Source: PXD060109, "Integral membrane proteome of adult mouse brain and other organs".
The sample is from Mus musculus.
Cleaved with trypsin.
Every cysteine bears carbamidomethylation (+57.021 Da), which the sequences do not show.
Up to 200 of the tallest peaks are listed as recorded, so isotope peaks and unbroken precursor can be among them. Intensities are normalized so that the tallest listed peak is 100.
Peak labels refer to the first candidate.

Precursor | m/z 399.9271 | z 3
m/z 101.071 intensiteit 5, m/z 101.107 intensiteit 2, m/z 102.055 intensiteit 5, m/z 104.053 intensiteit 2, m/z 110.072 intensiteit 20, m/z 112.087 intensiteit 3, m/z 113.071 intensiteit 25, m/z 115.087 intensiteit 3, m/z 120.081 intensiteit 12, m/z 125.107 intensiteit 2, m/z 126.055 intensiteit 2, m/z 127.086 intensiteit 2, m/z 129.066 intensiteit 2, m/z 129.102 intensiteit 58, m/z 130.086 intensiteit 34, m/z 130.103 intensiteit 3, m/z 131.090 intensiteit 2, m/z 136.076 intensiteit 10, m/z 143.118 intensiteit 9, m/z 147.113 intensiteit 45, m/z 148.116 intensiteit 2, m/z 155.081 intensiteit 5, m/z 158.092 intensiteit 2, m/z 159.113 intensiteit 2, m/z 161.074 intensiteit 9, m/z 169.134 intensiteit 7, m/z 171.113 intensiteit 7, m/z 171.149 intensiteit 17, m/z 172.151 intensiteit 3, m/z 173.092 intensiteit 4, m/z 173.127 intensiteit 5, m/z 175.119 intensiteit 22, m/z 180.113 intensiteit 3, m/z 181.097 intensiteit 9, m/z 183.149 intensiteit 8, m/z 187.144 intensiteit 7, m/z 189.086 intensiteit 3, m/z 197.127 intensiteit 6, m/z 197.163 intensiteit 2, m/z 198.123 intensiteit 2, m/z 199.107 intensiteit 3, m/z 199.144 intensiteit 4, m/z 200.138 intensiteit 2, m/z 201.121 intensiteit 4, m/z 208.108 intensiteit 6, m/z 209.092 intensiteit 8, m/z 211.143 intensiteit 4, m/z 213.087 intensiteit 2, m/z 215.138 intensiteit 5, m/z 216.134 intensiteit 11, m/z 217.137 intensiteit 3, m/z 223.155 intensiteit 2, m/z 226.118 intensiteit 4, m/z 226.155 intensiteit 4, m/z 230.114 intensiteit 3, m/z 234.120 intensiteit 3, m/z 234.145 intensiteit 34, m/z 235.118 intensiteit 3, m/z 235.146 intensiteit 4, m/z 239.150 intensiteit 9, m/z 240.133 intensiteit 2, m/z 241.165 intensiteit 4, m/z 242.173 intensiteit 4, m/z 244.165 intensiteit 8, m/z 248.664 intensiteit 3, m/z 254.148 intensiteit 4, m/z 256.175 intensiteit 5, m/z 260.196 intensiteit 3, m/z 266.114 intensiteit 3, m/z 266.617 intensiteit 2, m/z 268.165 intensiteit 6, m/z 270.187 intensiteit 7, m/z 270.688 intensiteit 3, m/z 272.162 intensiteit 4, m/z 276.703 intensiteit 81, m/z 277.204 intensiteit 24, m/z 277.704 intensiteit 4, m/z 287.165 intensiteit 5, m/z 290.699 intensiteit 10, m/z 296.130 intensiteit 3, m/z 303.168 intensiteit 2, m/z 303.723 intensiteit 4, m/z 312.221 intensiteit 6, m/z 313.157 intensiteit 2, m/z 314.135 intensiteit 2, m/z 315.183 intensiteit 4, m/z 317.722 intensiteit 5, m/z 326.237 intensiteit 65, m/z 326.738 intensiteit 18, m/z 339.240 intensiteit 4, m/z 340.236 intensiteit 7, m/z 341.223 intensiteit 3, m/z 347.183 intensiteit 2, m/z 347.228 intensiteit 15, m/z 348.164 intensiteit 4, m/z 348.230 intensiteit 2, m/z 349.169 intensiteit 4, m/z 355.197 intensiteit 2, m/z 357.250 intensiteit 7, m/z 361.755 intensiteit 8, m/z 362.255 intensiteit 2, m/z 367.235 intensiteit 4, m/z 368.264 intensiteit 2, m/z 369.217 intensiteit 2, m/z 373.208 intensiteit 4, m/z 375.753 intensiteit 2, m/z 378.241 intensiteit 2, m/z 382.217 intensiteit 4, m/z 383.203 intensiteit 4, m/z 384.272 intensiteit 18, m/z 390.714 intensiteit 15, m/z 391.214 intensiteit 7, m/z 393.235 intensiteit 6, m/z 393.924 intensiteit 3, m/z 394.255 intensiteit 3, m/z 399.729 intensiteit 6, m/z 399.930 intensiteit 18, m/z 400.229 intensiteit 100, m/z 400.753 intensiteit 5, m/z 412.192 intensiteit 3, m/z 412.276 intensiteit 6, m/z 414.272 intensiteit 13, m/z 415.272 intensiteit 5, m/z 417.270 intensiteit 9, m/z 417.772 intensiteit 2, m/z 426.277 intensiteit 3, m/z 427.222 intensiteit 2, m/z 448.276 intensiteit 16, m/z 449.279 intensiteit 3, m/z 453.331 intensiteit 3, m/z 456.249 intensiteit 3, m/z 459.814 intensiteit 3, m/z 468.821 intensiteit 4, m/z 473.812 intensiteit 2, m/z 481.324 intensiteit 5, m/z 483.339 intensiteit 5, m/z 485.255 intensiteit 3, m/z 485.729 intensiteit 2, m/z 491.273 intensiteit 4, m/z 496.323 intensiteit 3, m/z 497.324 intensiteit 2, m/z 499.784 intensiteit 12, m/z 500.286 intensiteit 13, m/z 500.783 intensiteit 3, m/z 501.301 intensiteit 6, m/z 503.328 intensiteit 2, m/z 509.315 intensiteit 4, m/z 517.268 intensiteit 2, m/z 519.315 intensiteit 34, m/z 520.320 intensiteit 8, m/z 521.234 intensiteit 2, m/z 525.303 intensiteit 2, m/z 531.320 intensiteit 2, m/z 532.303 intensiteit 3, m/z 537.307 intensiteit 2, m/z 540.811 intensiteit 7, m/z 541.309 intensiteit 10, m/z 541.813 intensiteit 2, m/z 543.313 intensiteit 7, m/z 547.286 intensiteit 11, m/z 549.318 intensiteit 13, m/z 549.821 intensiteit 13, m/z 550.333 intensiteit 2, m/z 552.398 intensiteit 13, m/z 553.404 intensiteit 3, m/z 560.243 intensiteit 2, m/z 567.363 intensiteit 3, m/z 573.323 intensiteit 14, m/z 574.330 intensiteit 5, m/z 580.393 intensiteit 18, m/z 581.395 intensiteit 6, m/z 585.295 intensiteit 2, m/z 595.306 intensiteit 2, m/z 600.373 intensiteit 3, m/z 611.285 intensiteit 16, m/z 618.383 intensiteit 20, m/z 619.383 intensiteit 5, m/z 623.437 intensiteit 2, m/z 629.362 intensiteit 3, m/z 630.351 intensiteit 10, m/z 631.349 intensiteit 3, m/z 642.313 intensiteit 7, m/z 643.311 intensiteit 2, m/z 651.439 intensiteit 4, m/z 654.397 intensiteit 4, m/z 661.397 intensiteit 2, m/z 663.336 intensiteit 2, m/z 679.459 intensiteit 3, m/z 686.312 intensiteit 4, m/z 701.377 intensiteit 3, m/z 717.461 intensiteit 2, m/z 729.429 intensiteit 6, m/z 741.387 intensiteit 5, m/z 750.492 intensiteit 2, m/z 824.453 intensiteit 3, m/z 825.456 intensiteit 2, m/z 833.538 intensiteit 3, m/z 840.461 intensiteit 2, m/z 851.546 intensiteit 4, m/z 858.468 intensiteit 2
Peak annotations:
  147.11 y1
  234.15 y2
  347.23 y3
  448.28 y4
  519.32 y5
  618.38 y6
  256.18 b2
  384.27 b3
  481.32 b4
  241.17 b4++
  580.39 b5
  290.70 b5++
  679.46 b6
  340.24 b6++
  750.49 b7
  375.75 b7++
  851.55 b8
  426.28 b8++
  129.10 y1-H2O
  130.09 y1-NH3
  216.13 y2-H2O
  501.30 y5-H2O
  600.37 y6-H2O
  239.15 b2-NH3
  120.08 b2-NH3++
  367.24 b7-NH3++
  833.54 b8-H2O
  417.27 b8-H2O++
  473.81 b9-H2O++
  453.33 a4
  552.40 a5
  393.92 precursor-H2O+++
  399.93 precursor+++
  254.15 int VAT-H2O
  272.16 int VAT
  373.21 int ATIS
  101.11 imm K
  112.09 imm R-NH3
  131.09 y1-NH3 isotope
  148.12 y1 isotope
  217.14 y2-H2O isotope
  235.15 y2 isotope
  348.23 y3 isotope
  394.26 precursor-H2O+++ isotope
  417.77 b8-H2O++ isotope
  449.28 y4 isotope
  520.32 y5 isotope
  553.40 a5 isotope
  581.40 b5 isotope
  619.38 y6 isotope
Suggested sequence: VRKPVVATISK
Probability correct: 99%
Modifications: none | Theoretical neutral mass: 1196.7605 Da | Share of listed intensity explained: 33% | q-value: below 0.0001 | Protein match: Cystine/glutamate transporter (Slc7a11, Q9WTR6) | Location: 2-12 | Neutral mass: 1196.759 Da